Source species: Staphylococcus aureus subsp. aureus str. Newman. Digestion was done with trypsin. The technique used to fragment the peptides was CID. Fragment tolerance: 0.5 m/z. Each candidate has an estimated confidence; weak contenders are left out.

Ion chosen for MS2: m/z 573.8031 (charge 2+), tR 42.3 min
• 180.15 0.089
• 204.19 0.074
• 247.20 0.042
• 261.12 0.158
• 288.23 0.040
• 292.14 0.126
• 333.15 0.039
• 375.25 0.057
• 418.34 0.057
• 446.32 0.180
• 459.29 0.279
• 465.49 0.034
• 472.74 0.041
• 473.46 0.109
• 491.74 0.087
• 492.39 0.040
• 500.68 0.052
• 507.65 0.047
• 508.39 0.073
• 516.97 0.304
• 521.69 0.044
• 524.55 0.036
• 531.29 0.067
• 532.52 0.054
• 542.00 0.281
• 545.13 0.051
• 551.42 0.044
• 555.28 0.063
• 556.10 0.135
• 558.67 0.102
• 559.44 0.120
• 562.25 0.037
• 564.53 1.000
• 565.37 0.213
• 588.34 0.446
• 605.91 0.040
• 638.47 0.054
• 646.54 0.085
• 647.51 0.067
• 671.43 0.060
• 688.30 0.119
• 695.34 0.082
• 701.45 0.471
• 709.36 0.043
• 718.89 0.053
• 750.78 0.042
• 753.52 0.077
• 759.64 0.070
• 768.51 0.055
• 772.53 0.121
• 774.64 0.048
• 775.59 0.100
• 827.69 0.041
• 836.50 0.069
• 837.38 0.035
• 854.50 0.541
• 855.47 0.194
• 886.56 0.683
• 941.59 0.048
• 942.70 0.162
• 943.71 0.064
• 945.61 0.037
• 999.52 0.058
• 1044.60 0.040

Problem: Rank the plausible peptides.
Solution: LM[+15.9949]NALEGNLR, very high, 99%

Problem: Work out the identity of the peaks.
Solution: b(2) (261.12) | y(2) (288.23) | b(3) (375.25) | a(4) (418.34) | b(4) (446.32) | y(4) (459.29) | b(5) (559.44) | p-H2O^2+ (564.53) | y(5) (588.34) | b(6)-NH3 (671.43) | b(6) (688.30) | y(6) (701.45) | y(7) (772.53) | y(8) (886.56)